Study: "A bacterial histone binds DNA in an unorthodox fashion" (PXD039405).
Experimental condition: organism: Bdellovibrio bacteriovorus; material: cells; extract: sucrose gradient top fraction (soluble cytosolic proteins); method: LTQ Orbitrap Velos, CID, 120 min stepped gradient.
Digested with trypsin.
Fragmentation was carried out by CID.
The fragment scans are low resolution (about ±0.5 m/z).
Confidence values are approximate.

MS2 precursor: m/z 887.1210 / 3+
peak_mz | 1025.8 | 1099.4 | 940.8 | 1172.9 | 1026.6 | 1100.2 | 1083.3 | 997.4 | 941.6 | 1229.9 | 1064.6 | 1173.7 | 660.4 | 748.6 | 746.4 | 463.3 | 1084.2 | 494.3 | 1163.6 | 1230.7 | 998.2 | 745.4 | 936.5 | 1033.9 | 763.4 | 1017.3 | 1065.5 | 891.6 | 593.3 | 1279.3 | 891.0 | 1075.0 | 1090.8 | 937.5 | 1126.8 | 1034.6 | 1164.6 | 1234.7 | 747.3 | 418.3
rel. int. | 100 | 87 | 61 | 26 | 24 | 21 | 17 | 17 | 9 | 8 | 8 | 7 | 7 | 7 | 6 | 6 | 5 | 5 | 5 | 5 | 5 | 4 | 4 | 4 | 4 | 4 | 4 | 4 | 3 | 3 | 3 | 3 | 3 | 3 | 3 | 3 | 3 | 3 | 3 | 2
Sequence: NSNFFGLVDGLNFAVQYLGK(+57.02)NER - 70% / something unlisted - 30%
Neutral mass: 2658.341 Da
Peak labels:
ion	m/z
y18^2	1025.8
y19^2	1099.4
y16^2	940.8
y20^2	1172.9
y17^2	997.4
y21^2	1229.9
y8	1064.6
y5	660.4
y12^2	748.6
b4	463.3
y9	1163.6
y7	936.5
b7-NH3	763.4
y8 M+1	1065.5
b5-NH3	593.3
y15^2	891.0
y7 M+1	937.5
y10	1234.7
y3	418.3